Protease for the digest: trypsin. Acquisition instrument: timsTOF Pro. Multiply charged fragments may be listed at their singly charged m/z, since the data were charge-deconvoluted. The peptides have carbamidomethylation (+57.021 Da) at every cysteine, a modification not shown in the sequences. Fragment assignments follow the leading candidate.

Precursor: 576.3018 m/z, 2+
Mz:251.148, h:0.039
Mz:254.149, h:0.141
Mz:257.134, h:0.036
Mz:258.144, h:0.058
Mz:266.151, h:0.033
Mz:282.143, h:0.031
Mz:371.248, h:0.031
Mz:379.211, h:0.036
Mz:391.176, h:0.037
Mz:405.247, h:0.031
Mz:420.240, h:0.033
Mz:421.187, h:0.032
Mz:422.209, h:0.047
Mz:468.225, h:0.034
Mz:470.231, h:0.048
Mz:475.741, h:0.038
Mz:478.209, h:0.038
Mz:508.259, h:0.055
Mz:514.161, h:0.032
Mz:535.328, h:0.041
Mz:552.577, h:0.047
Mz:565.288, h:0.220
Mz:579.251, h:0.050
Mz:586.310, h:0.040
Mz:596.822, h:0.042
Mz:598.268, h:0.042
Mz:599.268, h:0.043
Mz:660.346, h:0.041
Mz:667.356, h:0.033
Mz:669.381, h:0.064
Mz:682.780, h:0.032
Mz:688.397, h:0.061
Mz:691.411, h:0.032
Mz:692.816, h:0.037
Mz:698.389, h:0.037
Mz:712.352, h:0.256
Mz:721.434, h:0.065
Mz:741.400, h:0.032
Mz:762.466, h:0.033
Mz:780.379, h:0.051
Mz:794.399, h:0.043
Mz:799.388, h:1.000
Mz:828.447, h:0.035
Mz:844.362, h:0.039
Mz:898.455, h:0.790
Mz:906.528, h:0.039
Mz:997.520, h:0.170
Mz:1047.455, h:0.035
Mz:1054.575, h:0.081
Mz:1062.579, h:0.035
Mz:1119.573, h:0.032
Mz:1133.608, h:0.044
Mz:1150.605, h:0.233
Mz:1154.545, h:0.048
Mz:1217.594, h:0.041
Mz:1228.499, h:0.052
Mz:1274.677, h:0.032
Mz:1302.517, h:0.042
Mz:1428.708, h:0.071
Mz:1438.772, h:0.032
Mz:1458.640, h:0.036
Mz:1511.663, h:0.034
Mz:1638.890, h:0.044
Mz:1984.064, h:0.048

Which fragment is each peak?
379.211 y3 +FGR, 565.288 y4 +W, 712.352 y5 +F, 799.388 y6 +S, 898.455 y7 +V, 997.520 y8 +V, 254.149 b3 +GPV, 391.176 WFG internal, 421.187 SFW internal

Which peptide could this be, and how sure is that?
GPVVSFWFGR
Probability: 0.99
Competing matches: none in contention

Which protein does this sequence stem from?
Cytochrome P450 20A1 (Cyp20a1, Q8BKE6), residues 66 to 75.